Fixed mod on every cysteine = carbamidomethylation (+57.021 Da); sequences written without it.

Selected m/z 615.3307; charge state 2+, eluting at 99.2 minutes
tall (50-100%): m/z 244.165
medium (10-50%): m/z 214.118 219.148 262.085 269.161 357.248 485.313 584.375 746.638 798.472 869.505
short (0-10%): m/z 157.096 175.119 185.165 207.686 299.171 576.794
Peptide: VGGM[Oxidation]ADVVGALPK, high, 99%
Calculated mass: 1228.6486 Da | Precursor error: -1.4 ppm | Intensity explained: 71% | Cleavages seen: 7 of 12 | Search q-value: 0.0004 | Measured neutral mass: 1228.647 Da | Residues whose order the peaks leave open: V1-G2, D6-V7, V8-A10, P12-K13
Peak annotations: 157.096 [b2+] | 214.118 [b3+] | 244.165 [y2+] | 262.085 [int. GGM[Oxidation]] | 357.248 [y3+] | 584.375 [y6+] | 798.472 [y8+] | 869.505 [y9+]

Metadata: Sample details: organism: Trichodesmium; material: colonies of mixed morphology; setting: open ocean surface, subtropical Atlantic; extract: SDS protein extract, tryptic digest. The protein sample was treated with trypsin for digestion. Instrument: Q Exactive HF.